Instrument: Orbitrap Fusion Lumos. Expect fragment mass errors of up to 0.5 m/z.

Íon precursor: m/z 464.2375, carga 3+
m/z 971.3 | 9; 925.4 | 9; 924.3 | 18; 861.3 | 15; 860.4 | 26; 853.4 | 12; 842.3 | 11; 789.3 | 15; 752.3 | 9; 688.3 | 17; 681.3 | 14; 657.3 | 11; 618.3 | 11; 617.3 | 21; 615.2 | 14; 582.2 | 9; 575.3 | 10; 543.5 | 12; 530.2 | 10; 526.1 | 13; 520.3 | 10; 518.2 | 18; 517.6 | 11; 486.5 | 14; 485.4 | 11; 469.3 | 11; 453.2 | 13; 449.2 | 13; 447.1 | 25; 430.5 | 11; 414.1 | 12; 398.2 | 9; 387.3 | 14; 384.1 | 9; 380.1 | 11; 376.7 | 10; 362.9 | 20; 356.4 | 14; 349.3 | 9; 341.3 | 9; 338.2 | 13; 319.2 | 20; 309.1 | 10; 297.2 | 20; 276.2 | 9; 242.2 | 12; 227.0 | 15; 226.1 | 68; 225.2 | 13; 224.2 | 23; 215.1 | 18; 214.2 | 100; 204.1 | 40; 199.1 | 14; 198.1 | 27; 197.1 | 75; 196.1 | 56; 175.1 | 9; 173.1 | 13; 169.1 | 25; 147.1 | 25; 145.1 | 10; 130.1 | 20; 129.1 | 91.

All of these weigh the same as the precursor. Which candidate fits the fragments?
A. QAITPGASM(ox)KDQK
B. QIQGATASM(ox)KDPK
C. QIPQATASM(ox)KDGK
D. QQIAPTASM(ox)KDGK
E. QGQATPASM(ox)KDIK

Pick C, QIPQATASM(ox)KDGK.

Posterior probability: 0.99
Peak labels: y1-H2O+ = 129.1, y1+ = 147.1, y2+ = 204.1, a2+ = 214.2, b2-H2O+ or y4++ = 224.2, b2+ = 242.2, y3+ = 319.2, y6++ = 341.3, y7++ = 376.7, y4+ = 447.1, b4-H2O+ = 449.2, b5-H2O+ = 520.3, y11++ = 575.3, y6+ = 681.3, y7+ = 752.3, y8+ = 853.4